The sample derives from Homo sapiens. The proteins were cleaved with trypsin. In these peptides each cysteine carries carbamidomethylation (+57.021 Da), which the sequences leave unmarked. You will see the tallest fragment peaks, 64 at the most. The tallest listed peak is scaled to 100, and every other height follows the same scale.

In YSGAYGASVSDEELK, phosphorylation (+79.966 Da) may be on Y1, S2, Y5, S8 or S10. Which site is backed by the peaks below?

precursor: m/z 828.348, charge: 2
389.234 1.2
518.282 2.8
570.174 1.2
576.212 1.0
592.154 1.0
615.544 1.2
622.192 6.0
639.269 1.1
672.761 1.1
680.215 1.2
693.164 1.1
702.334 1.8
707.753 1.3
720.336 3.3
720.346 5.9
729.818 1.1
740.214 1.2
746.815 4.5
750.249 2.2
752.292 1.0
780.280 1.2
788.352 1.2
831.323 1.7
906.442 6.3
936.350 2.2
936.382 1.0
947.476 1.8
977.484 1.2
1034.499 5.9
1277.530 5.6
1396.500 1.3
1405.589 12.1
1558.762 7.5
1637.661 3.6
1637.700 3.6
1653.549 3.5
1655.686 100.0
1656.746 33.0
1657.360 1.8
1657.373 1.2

Assigned site Y5: YSGAY[Phospho]GASVSDEELK. Fits Y5, not S2: y11++ at 639.269, y11 at 1277.530 and y13 at 1405.589. b5 at 622.192, y8 at 906.442 and y10 at 1034.499 can be matched with the modification on Y5, but not with it on S8. The site that agrees with y14++ at 746.815, y11 at 1277.530 and y13 at 1405.589 is Y5 and not Y1.

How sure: near certain
Peak assignments:
518.282: y4
622.192: b5
639.269: y11++
702.334: y6-H2O
720.346: y6
746.815: y14++
750.249: b7
906.442: y8
936.350: b9
977.484: y9
1034.499: y10
1277.530: y11
1396.500: b13
1405.589: y13
1655.686: p